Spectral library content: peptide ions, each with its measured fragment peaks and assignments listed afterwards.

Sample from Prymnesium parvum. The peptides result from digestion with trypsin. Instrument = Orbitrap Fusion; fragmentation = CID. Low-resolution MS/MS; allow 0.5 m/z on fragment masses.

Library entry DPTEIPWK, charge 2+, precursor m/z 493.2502
<pre>
147.18(2) "y1"
185.12(11) "a2"
195.13(7) "b2-H2O"
196.15(2)
203.20(2)
213.16(26) "b2"
214.10(2)
231.14(5)
237.18(2)
296.20(4) "b3-H2O"
314.18(12) "b3"
315.18(2)
326.29(3)
333.22(4) "y2"
378.25(38) "y6-H2O++"
378.78(17)
387.25(15) "y6++"
387.76(8)
400.29(2)
407.25(1)
419.77(2)
425.23(12) "b4-H2O"
426.21(3) "b4-H2O isotope"
426.82(4) "y7-H2O++"
427.34(1)
429.82(3)
430.30(54) "y3"
431.27(15) "y3 isotope"
435.77(12) "y7++"
436.29(10)
437.21(1)
443.25(20) "b4"
444.24(4) "b4 isotope"
445.21(2)
445.59(2)
449.81(1)
461.22(1)
475.25(4)
475.76(10)
476.31(4)
479.18(3)
483.74(2)
484.25(100) "p-H2O++"
484.71(72)
485.39(2)
528.28(3) "a5"
538.26(4) "b5-H2O"
539.25(1) "b5-H2O isotope"
543.36(38) "y4"
544.31(14) "y4 isotope"
556.26(26) "b5"
557.24(7) "b5 isotope"
653.40(1)
672.41(21) "y5"
673.38(10) "y5 isotope"
721.35(3)
755.44(19) "y6-H2O"
756.41(9)
773.46(31) "y6"
774.45(14) "y6 isotope"
839.41(5) "b7"
840.42(2) "b7 isotope"
898.46(2)
899.43(2)
</pre>
Certainty: almost certain, 99%

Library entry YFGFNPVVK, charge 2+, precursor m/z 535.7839
<pre>
238.19(1)
246.22(1) "y2"
282.77(1)
283.24(65) "a2"
284.18(10)
310.68(2)
311.18(37) "b2"
312.17(7)
368.22(4) "b3"
369.19(1) "b3 isotope"
442.33(4) "y4"
454.27(3) "y8++"
454.78(1)
487.26(3) "a4"
515.27(3) "b4"
526.76(4) "p-H2O++"
527.27(5)
527.84(1)
556.38(7) "y5"
557.35(2) "y5 isotope"
629.30(2) "b5"
703.47(5) "y6"
704.43(2) "y6 isotope"
711.44(4)
711.92(1)
759.80(2)
760.52(100) "y7"
761.42(44) "y7 isotope"
907.56(6)
908.53(3)
924.48(4) "b8"
925.49(3) "b8 isotope"
</pre>
Certainty: almost certain, 99%

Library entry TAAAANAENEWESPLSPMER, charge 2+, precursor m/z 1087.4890
<pre>
504.25(19)
506.10(19)
531.90(23)
532.26(45) "y4"
571.25(19) "b7"
619.29(30) "y5"
647.09(25)
802.23(25)
807.52(34)
821.49(21)
829.24(100) "y7"
839.87(23)
849.99(23)
873.58(25)
883.41(29)
883.86(19)
884.47(25)
886.42(19)
897.43(22)
914.82(20)
916.36(48) "y8"
924.44(29)
948.48(21)
949.22(61)
965.97(24) "y17++"
1001.17(26)
1027.20(20)
1034.27(22)
1050.20(22)
1059.10(21)
1061.48(55)
1065.19(28)
1069.04(19)
1069.45(36)
1070.05(22)
1075.45(32)
1129.55(23) "b11"
1156.07(19)
1194.59(20)
1200.53(23)
1205.82(30)
1231.69(35) "y10"
1242.02(38)
1253.66(19)
1258.60(36) "b12"
1302.52(22)
1327.45(26) "b13-H2O"
1328.61(23) "b13-H2O isotope"
1344.27(22)
1345.44(37) "b13"
1351.52(19)
1360.77(33) "y11"
1423.63(21)
1426.55(26)
1454.14(21)
1473.13(19)
1474.33(22)
1474.94(23)
1520.63(33)
1537.83(32)
1624.43(20)
1625.81(35)
1642.80(37) "b16"
1674.78(24) "y14"
</pre>
Certainty: almost certain, 99%

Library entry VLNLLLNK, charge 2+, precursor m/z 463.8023
<pre>
147.19(2) "y1"
173.17(15)
175.15(3)
183.07(4)
185.15(33) "a2"
186.19(3)
200.15(11)
201.15(12)
213.19(40) "b2"
214.15(3)
226.12(2)
244.16(3)
261.18(13) "y2"
262.21(2)
276.14(5)
313.21(8)
327.19(11) "b3"
328.21(2)
330.12(6)
338.27(4)
339.21(2)
357.19(2) "y3-NH3"
364.12(2)
374.24(19) "y3"
375.20(3) "y3 isotope"
389.29(7)
412.26(4) "a4"
426.33(4)
440.28(10) "b4"
441.29(4) "b4 isotope"
442.26(3)
446.23(5)
446.82(5)
447.23(6)
449.74(4)
450.26(2)
451.34(3)
454.74(6)
455.27(19)
455.78(9) "p-NH3++"
477.19(2)
487.35(19) "y4"
488.31(5) "y4 isotope"
502.36(9)
536.38(3) "b5-NH3"
539.39(3)
553.36(14) "b5"
554.37(5) "b5 isotope"
598.36(11)
600.39(11) "y5"
601.39(4) "y5 isotope"
615.43(10)
649.42(2) "b6-NH3"
652.50(3)
666.48(8) "b6"
667.54(2) "b6 isotope"
714.49(100) "y6"
715.49(43) "y6 isotope"
727.41(36)
728.54(22)
780.54(2) "b7"
781.48(3)
827.53(6) "y7"
828.55(3) "y7 isotope"
</pre>
Certainty: almost certain, 99%